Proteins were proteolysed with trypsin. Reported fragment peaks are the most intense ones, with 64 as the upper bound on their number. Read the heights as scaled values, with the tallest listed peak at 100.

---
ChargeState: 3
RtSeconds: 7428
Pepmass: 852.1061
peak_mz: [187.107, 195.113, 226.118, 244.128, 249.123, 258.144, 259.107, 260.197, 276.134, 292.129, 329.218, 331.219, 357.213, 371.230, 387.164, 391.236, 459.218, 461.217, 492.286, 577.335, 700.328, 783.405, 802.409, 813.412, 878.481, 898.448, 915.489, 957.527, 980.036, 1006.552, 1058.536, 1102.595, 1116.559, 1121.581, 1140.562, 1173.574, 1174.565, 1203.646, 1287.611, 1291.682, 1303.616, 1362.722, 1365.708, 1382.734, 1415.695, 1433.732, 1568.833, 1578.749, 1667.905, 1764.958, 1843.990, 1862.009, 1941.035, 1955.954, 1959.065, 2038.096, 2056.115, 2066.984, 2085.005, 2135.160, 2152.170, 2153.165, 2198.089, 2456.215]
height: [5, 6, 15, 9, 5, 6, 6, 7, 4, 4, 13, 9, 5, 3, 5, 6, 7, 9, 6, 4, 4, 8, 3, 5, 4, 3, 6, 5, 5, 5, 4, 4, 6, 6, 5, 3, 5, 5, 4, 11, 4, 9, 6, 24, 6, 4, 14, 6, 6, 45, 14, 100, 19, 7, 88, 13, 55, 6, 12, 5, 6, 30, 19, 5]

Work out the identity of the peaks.
260.197 y_2 +IK, 391.236 y_3 +M, 492.286 y_4 +T, 783.405 y_6 +YQ, 1058.536 y_8 +FQ, 1955.954 y_16, 2085.005 y_17 +E, 2198.089 y_18 +I, 187.107 b_2 +VS, 244.128 b_3 +G, 357.213 b_4 +I, 957.527 b_9, 1382.734 b_13, 2066.984 y_17-18, 226.118 b_3-18, 1365.708 b_13-17, 813.412 b_15-18(2+), 329.218 a_4, 258.144 internal-SGI, 371.230 internal-SGII

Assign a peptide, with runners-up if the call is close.
VSGIIETTRPDNVNFQYQTMIK
Estimated confidence: 99%